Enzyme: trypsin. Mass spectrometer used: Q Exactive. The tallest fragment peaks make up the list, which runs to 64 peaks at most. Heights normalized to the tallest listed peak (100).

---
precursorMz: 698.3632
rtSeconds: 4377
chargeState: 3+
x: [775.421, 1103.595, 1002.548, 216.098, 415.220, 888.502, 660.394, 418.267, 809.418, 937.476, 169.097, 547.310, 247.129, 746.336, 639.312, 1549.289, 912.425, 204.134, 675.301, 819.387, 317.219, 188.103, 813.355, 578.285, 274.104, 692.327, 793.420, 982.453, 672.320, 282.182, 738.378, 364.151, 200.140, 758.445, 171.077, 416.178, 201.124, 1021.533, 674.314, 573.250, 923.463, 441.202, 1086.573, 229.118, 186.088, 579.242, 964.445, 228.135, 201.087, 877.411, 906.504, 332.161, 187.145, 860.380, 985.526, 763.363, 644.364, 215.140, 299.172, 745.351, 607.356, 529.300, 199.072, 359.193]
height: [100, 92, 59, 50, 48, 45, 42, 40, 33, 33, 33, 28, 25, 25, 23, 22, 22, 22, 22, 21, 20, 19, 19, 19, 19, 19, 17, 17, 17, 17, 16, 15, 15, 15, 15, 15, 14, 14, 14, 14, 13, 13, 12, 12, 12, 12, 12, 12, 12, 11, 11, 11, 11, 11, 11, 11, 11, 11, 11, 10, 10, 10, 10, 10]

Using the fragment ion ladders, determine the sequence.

The precursor has m/z 698.3632 and charge 3+, which gives a neutral mass of 2092.068 Da.

y ions, from the C-terminus, starting at water plus a proton (19.018):
y2 204.134: +185.116 = maybe G + K; order not shown
y3 317.219: +113.085 = L/I
y4 418.267: +101.048 = T
y5 547.310: +129.043 = E
y6 660.394: +113.084 = L/I
y7 775.421: +115.027 = D
y8 888.502: +113.081 = L/I
y9 1002.548: +114.046 = N
y10 1103.595: +101.047 = T
The gap from the last y ion to the whole peptide (MH+) is 989.48, which corresponds to an unassigned stretch

Stepping through the b ions from the N-terminus, beginning from a proton (1.007):
b2 216.098: +215.091 = maybe N + T, or Q + S; order not shown
b4 416.178: +200.080 = maybe A + E; order not shown
b5 579.242: +163.064 = Y
b6 692.327: +113.085 = L/I
b7 763.363: +71.036 = A
b8 877.411: +114.048 = N

Across the two ladders, b 877.411 to the complement of y 1103.595: 113.08 = L/I

These singly charged ions give only part of the sequence: <215.091><200.080>YLANLTNLDLETL<185.116>. I and L are not distinguished.

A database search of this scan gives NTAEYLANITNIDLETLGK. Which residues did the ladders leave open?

215.091 = NT (calculated 215.091)
200.080 = AE (calculated 200.080)
185.116 = GK (calculated 185.116)
Whole peptide: calculated 2092.069 Da, measured 2092.068.

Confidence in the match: almost certain
Peaks accounted for: [(775.421, "y7"), (1103.595, "y10"), (1002.548, "y9"), (216.098, "b2"), (888.502, "y8"), (660.394, "y6"), (418.267, "y4"), (547.310, "y5"), (746.336, "b7-NH3"), (204.134, "y2"), (675.301, "b6-NH3"), (317.219, "y3"), (188.103, "a2"), (692.327, "b6"), (364.151, "internal AEY"), (200.140, "internal NI-CO"), (416.178, "b4"), (201.124, "y4-NH3++"), (674.314, "b6-H2O"), (1086.573, "y10-NH3"), (229.118, "internal ID"), (186.088, "internal AN"), (579.242, "b5"), (228.135, "internal NI"), (201.087, "internal AE"), (877.411, "b8"), (187.145, "internal IT-CO"), (860.380, "b8-NH3"), (985.526, "y9-NH3"), (763.363, "b7"), (215.140, "internal IT"), (299.172, "internal LAN"), (745.351, "b7-H2O"), (529.300, "y5-H2O"), (199.072, "b2-NH3")]
Further peaks fit a co-eluting peptide: FPIVTTVPSTIQAVTEAYR (3+), giving y5 639.312, y6 738.378, b7 758.445, y7 809.418, y8 937.476